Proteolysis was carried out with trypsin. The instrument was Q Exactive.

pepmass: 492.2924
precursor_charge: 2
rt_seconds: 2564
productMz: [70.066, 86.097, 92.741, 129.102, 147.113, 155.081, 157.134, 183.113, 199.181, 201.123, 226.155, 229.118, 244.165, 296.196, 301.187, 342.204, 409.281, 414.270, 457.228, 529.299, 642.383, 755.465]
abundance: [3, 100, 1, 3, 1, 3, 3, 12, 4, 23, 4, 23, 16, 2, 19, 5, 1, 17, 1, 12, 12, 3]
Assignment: LDLLDLGPK (moderate); else IDLLDLGPK (very low)
Leucine and isoleucine cannot be told apart here.
Annotation for the first candidate:
imm. P	70.066
imm. L/I	86.097
y1-18	129.102
y1	147.113
int GP	155.081
a2	201.123
y2-18	226.155
b2	229.118
y2	244.165
y3	301.187
b3	342.204
y4	414.270
int DLLD	457.228
y5	529.299
y6	642.383
y7	755.465